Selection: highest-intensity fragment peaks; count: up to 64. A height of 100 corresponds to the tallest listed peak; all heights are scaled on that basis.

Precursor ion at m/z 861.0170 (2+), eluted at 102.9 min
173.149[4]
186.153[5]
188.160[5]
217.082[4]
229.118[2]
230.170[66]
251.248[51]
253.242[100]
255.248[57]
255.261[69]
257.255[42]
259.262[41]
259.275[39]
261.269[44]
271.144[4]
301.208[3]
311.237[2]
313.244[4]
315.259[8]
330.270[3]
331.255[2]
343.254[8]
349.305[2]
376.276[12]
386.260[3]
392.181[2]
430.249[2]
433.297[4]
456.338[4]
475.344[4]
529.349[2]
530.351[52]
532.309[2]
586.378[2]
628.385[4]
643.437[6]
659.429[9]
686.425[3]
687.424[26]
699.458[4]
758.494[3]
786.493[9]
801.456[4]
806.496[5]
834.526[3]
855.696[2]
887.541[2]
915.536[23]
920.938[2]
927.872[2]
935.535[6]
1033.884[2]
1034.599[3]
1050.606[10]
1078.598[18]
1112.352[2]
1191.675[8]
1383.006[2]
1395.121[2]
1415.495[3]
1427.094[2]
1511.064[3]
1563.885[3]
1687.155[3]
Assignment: TDIK(+229.16)VEYLPGK(+229.16), 99%
Molecular formula: C74[13C]8H135N15[15N]2O22
Calculated mass: 1720.0177 Da
Bond coverage: 8 of 10
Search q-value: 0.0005
Fragment assignments: 217.082 b2; 230.170 whole tag; 376.276 y1; 392.181 int. VEY; 433.297 y2; 530.351 y3; 586.378 int. DIK(+229.16); 643.437 y4; 659.429 a4; 687.424 b4; 699.458 int. IK(+229.16)VE; 758.494 a5; 786.493 b5; 806.496 y5; 887.541 a6; 915.536 b6; 935.535 y6; 1034.599 y7; 1050.606 a7; 1078.598 b7; 1191.675 b8

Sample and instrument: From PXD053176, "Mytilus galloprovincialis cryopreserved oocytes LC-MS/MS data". This one is from Mytilus galloprovincialis. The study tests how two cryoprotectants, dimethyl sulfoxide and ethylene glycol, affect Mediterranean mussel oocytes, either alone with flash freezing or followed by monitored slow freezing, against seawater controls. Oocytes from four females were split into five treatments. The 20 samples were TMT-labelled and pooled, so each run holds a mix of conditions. The sample: material: oocytes; multiplexed conditions: seawater control, DMSO 1.5 M, ethylene glycol 1.5 M, each cryoprotectant with flash freezing or monitored slow freezing; fraction: 4. The sample was digested using trypsin. Spectra from LTQ Orbitrap Elite.